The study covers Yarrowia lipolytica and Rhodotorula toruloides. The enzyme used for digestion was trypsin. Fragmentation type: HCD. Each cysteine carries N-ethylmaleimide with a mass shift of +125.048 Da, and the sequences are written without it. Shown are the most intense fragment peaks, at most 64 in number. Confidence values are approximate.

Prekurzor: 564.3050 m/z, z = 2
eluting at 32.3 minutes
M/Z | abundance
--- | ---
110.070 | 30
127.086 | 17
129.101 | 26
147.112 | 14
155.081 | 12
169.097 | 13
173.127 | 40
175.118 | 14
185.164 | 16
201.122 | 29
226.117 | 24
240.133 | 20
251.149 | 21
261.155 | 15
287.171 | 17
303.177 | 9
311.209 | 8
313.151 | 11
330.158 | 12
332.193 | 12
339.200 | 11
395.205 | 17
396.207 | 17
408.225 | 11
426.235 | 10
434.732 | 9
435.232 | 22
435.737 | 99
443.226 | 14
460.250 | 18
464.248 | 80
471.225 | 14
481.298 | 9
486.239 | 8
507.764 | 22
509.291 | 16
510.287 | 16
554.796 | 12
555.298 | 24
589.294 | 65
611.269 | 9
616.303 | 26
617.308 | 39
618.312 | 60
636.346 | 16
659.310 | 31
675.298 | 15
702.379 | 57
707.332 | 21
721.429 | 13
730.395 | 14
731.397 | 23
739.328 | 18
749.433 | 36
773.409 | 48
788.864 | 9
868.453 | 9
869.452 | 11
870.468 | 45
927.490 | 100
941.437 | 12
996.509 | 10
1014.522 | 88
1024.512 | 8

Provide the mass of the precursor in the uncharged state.
The value is 1126.595 Da, the product of (m/z − 1.00728) and 2.

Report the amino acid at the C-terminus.
K (lysine).

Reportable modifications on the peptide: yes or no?
Negative.

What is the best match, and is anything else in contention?
LSGPALEQANK (99%)

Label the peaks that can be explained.
y9 (927.490) | y8++ (435.737) | y10 (1014.522) | y9++ (464.248) | y5 (589.294) | y6 (702.379) | y7 (773.409) | y8 (870.468) | a2 (173.127) | b2 (201.122) | y1-H2O (129.101) | int GPA (226.117) | p-H2O++ (555.298) | y10++ (507.764) | b3-H2O (240.133) | y4 (460.250) | int GP-CO (127.086) | y2 (261.155) | y4-NH3 (443.226) | y1 (147.112) | int PA (169.097) | y3 (332.193) | int GP (155.081) | b5-H2O (408.225) | int SGPA (313.151) | int GPAL (339.200) | y10-H2O (996.509) | b5 (426.235)

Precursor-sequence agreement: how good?
The calculated m/z is 564.3064, so the error is -2.5 ppm.

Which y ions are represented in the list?
y1, y2, y3, y4, y5, y6, y7, y8, y9 and y10.

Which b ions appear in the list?
b2 and b5.